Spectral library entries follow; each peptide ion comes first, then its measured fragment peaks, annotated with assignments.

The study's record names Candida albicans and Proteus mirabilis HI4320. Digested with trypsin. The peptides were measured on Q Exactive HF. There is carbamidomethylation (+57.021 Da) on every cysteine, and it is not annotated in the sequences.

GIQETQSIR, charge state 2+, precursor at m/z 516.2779
129.066|4%,129.103|6%,130.086|4%,143.118|100% (a2),147.113|4%,
158.093|8% (y1-NH3),167.081|3%,171.114|14% (b2),171.149|46%,171.166|4%,
173.129|9% (int SI-CO),175.119|39% (y1),195.077|7%,199.144|11%,201.123|6% (int SI),
212.103|10% (int TQ-H2O),213.088|9%,217.362|4%,221.127|3%,230.114|11% (int TQ),
240.098|8% (int QE-H2O),241.082|7%,258.108|6% (int QE),271.176|5% (a3),283.141|3%,
287.151|3%,288.205|11% (y2),299.172|4% (b3),302.798|3%,324.123|4%,
341.145|8% (int QET-H2O),342.134|3%,358.209|5% (y3-NH3),359.156|3% (int QET),375.235|29% (y3),
405.224|8%,410.163|2%,422.221|6% (y7-H2O++),429.246|12%,485.281|3% (y4-H2O),
486.267|16% (y4-NH3),487.276|3%,503.295|18% (y4),538.228|3%,560.317|3%,
585.341|3%,586.327|3% (y5-H2O),587.317|5% (y5-NH3),604.341|55% (y5),687.349|4%,
705.369|16%,715.383|12% (y6-H2O),716.365|5% (y6-NH3),732.421|8%,733.386|46% (y6),
789.437|4%,804.429|4%,816.445|8%,826.407|4%,833.463|50%,
843.433|8% (y7-H2O),844.420|18% (y7-NH3),861.443|44% (y7),932.526|7%
Probability: 0.99

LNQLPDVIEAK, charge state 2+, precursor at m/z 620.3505
120.081|46%,129.102|47% (y1-H2O),130.086|37% (y1-NH3),132.077|7%,136.075|100%,
147.112|43% (y1),148.169|6%,157.134|20%,158.092|7%,175.120|17%,
183.113|33%,185.128|10%,185.165|9%,196.144|9%,197.128|20%,
200.139|15% (a2),201.124|9% (y2-NH3),204.134|18%,211.107|23% (b2-NH3),213.087|33%,
214.155|11%,215.139|16%,218.149|45% (y2),221.128|8%,226.080|8%,
228.134|43% (b2),235.143|36%,243.107|25%,243.134|16%,247.143|15%,
261.155|9%,263.103|11%,284.160|13%,300.155|9%,301.150|9%,
311.170|10%,312.155|70% (int PDV),318.181|9%,319.160|8%,329.182|17% (y3-H2O),
339.167|12% (b3-NH3),342.201|8% (int VIE),347.193|13% (y3),356.192|37% (b3),378.164|11%,
397.243|16%,407.227|11%,425.239|12% (int LPDV),432.198|8%,449.215|11%,
450.207|10%,460.272|16% (y4),484.288|24%,554.282|13% (int PDVIE),559.341|16% (y5),
694.423|35%,771.421|51% (y7),807.502|13%,890.540|11%,993.653|10%
Probability: 0.99

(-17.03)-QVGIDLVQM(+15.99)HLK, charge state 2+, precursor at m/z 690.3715
120.081|100%,129.102|21% (y1-H2O),130.086|10% (y1-NH3),136.076|25%,143.118|82%,
147.113|21% (y1),158.092|8%,169.134|27%,171.114|18%,173.128|22%,
175.119|29%,183.113|22% (a2),197.128|16%,201.123|28%,211.108|14% (b2),
215.139|11%,219.113|18%,219.149|21%,221.091|10%,229.119|16%,
246.090|26%,247.109|19%,247.145|24%,251.151|15%,260.198|9% (y2),
284.160|12%,286.139|49%,290.149|11%,301.186|14%,318.180|14%,
320.122|13%,340.745|8%,353.217|64% (a4),381.213|25% (b4),397.258|24% (y3),
443.238|15%,467.810|10%,473.281|19%,480.293|12% (y4-CH4SO),496.237|26% (b5),
544.291|17% (y4),588.313|13%,591.329|14%,672.352|12% (y5),707.414|22%,
715.410|16%,730.370|12%,771.422|14% (y6),813.424|18%,849.374|11%,
899.509|12%,900.495|19%,935.520|22%,999.527|15% (y8),1227.565|9%
Probability: 0.99

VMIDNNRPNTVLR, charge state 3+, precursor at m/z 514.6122
120.081|15%,129.066|5%,129.103|20%,130.087|12%,131.118|19%,
136.076|10%,141.102|6%,143.082|4%,143.118|7%,147.113|13%,
152.057|5%,155.118|100%,158.092|14% (y1-NH3),169.134|15%,171.113|6%,
171.149|25%,172.115|8%,173.129|25%,175.119|66% (y1),183.113|13%,
185.165|6%,197.128|6%,199.144|12%,199.181|5%,200.139|23%,
201.123|14%,203.121|53% (a2),208.097|7%,217.137|17%,218.149|8%,
223.155|7%,225.124|10%,228.135|9%,231.117|12% (b2),242.150|22%,
245.131|4%,251.151|5%,254.151|5%,271.176|8% (y2-NH3),272.135|10%,
288.203|8% (y2),289.162|55%,375.200|15%,404.189|7%,490.226|9%,
517.270|15%,542.307|15% (y9++),589.294|18%,596.285|4%,599.817|12% (y10++),
602.278|8%,643.276|4%,656.362|18% (y11++),689.319|11%,699.419|37% (y6),
700.434|11%,708.357|4%,709.361|5%,717.359|12%,721.882|7% (y12++),
788.387|22%,830.441|21%,996.514|6%,1181.612|4% (y10-NH3)
Probability: 0.99